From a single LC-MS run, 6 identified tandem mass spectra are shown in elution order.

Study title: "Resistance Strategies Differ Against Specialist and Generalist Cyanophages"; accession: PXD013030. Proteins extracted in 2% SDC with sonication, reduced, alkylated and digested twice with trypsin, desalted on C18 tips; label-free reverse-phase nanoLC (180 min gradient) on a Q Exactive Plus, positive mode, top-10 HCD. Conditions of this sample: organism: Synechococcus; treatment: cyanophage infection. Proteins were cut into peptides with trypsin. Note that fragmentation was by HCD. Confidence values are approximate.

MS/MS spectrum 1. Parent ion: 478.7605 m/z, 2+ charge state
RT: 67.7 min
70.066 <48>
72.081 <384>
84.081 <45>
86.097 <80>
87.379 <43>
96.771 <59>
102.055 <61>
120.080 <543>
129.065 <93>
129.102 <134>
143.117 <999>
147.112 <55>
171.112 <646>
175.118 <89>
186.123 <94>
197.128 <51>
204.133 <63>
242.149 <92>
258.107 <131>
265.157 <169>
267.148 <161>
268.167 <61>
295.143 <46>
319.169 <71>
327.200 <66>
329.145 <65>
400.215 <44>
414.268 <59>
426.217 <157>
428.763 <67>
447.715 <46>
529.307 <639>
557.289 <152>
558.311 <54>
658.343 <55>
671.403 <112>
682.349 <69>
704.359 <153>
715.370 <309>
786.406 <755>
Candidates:
#1 AVAGEPIGSR - secure
Calculated mass: 955.5087 Da
Precursor error: -2.3 ppm
Order not shown by the fragments: A1-V2, P6-I7, G8-S9
Assignments:
| m/z | ion |
|---|---|
| 70.066 | Imm-P |
| 72.081 | Imm-V |
| 86.097 | Imm-L/I |
| 102.055 | Imm-E |
| 129.065 | AG internal |
| 143.117 | a2 |
| 171.112 | b2 |
| 175.118 | y1 |
| 242.149 | b3 |
| 258.107 | AGE internal |
| 265.157 | y5++ |
| 268.167 | PIG internal |
| 319.169 | y3 |
| 529.307 | y5 |
| 658.343 | y6 |
| 715.370 | y7 |
| 786.406 | y8 |

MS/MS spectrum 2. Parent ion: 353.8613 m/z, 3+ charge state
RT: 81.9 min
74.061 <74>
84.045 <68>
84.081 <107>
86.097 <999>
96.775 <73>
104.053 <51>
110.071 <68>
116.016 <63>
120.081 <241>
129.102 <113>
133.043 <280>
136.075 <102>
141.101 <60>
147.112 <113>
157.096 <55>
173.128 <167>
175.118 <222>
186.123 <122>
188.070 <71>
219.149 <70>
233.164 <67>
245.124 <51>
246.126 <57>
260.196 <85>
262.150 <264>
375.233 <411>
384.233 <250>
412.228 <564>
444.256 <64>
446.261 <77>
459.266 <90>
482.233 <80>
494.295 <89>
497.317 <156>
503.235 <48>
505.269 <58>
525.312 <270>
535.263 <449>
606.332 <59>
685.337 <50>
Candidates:
#1 RPSALC(cam)LSR - secure
Calculated mass: 1058.5655 Da
Precursor error: -3.2 ppm
Order not shown by the fragments: R1-A4
Assignments:
| m/z | ion |
|---|---|
| 86.097 | Imm-L/I |
| 133.043 | Imm-C(cam) |
| 175.118 | y1 |
| 245.124 | y2-NH3 |
| 262.150 | y2 |
| 375.233 | y3 |
| 384.233 | a4 |
| 412.228 | b4 |
| 497.317 | a5 |
| 525.312 | b5 |
| 535.263 | y4 |
| 685.337 | b6 |

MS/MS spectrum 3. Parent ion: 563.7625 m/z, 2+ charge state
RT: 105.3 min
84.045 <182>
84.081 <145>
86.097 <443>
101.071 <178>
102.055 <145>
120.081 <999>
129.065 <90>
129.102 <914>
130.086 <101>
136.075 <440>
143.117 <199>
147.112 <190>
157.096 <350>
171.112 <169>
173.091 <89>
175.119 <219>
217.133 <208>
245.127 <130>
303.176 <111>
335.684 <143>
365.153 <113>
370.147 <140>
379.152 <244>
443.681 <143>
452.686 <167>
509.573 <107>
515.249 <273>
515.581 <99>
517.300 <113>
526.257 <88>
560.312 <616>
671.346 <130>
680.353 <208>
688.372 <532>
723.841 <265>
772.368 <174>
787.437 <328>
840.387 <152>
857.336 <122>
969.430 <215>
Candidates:
#1 GLVDYEGAM(ox)R - probable
Calculated mass: 1125.5125 Da
Precursor error: -1.8 ppm
Order not shown by the fragments: G1-L2, D4-M9
Assignments:
| m/z | ion |
|---|---|
| 84.045 | Imm-E-H2O |
| 86.097 | Imm-L/I |
| 102.055 | Imm-E |
| 136.075 | Imm-Y |
| 143.117 | a2 |
| 171.112 | b2 |
| 175.119 | y1 |
| 526.257 | y9-H2O++ |
| 857.336 | y7 |

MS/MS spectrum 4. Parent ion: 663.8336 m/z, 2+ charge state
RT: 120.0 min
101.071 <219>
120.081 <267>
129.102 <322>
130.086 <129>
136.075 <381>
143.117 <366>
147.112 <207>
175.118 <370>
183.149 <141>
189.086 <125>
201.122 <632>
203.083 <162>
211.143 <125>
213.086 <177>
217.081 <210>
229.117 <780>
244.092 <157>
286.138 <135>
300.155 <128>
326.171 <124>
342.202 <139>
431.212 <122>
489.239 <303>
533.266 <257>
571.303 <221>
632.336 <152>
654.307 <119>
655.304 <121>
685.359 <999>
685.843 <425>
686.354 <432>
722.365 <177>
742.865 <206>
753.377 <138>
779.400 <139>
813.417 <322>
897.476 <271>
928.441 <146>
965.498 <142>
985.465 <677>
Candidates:
#1 DLLGDQPVGQER - secure
Calculated mass: 1325.6575 Da
Precursor error: -3.7 ppm
Order not shown by the fragments: D1-L2, P7-V8, G9-E11
Assignments:
| m/z | ion |
|---|---|
| 101.071 | Imm-Q |
| 175.118 | y1 |
| 201.122 | a2 |
| 229.117 | b2 |
| 244.092 | DQ internal |
| 286.138 | LGD internal |
| 342.202 | b3 |
| 489.239 | y4 |
| 685.359 | y6 |
| 813.417 | y7 |
| 928.441 | y8 |
| 985.465 | y9 |

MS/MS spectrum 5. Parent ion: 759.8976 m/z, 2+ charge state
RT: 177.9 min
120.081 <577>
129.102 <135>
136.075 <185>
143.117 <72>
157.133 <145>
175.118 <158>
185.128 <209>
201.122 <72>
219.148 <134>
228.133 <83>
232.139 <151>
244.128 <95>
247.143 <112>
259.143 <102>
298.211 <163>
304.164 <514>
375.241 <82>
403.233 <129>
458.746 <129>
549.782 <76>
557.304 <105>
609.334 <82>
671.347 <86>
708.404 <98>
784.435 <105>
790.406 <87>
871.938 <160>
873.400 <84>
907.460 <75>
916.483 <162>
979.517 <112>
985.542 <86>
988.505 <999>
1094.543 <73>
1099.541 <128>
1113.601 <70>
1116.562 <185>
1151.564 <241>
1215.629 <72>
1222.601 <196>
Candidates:
#1 GVFVQPTPFEEIR - probable
Calculated mass: 1517.7878 Da
Precursor error: -4.7 ppm
Order not shown by the fragments: G1-F3, P6-T7, P8-I12
Assignments:
| m/z | ion |
|---|---|
| 120.081 | Imm-F |
| 129.102 | a2 |
| 175.118 | y1 |
| 219.148 | VF-CO internal |
| 228.133 | VQ internal |
| 247.143 | VF internal |
| 304.164 | b3 |
| 403.233 | b4 |
| 549.782 | y9-H2O++ |
| 790.406 | y6 |
| 988.505 | y8 |
| 1099.541 | y9-NH3 |
| 1116.562 | y9 |
| 1215.629 | y10 |

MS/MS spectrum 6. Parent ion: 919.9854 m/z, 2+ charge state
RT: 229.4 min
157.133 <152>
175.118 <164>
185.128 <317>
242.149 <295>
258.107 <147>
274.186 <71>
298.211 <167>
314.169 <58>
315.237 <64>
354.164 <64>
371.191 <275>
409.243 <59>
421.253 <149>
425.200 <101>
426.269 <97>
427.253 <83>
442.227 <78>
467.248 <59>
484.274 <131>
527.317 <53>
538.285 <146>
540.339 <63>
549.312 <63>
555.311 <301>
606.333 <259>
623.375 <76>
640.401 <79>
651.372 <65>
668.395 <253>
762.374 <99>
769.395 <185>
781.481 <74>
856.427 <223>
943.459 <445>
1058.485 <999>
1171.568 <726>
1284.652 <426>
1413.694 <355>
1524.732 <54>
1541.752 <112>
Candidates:
#1 ALLQELIDSSYGQFVR - secure
Calculated mass: 1837.9574 Da
Precursor error: -0.6 ppm
Order not shown by the fragments: A1-L2
Assignments:
| m/z | ion |
|---|---|
| 157.133 | a2 |
| 175.118 | y1 |
| 185.128 | b2 |
| 242.149 | LQ internal |
| 258.107 | QE internal |
| 274.186 | y2 |
| 298.211 | b3 |
| 371.191 | LQE internal |
| 409.243 | b4-NH3 |
| 421.253 | y3 |
| 426.269 | b4 |
| 484.274 | LLQE internal |
| 527.317 | a5 |
| 538.285 | b5-NH3 |
| 549.312 | y4 |
| 555.311 | b5 |
| 606.333 | y5 |
| 640.401 | a6 |
| 651.372 | b6-NH3 |
| 668.395 | b6 |
| 762.374 | y13-H2O++ |
| 769.395 | y6 |
| 781.481 | b7 |
| 856.427 | y7 |
| 943.459 | y8 |
| 1058.485 | y9 |
| 1171.568 | y10 |
| 1284.652 | y11 |
| 1413.694 | y12 |
| 1524.732 | y13-NH3 |
| 1541.752 | y13 |